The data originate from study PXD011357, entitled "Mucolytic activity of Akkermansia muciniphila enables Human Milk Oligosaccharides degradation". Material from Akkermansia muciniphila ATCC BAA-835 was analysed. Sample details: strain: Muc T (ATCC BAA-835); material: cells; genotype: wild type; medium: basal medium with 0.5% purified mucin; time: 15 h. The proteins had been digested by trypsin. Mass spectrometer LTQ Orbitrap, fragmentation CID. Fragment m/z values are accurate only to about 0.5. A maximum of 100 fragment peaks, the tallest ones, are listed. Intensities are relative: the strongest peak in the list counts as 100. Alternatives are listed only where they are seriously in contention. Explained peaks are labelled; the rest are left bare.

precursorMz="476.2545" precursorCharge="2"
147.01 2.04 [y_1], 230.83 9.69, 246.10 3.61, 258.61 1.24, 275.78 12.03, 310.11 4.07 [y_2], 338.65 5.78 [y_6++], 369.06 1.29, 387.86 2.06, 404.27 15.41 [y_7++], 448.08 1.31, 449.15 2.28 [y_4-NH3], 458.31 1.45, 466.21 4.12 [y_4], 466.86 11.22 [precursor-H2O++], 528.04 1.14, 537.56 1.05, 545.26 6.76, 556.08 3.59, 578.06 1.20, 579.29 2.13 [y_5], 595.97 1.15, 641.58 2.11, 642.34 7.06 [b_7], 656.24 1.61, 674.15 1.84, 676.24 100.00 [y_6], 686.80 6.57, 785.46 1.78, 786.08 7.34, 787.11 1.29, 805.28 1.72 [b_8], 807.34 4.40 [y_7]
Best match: SGMPLGVYK (confident)
Modifications: none; Calculated mass: 950.4895 Da; Bond coverage: 6 of 8; Neutral mass: 950.494 Da; Order not fixed by the main ion series: S1-G2, G6-V7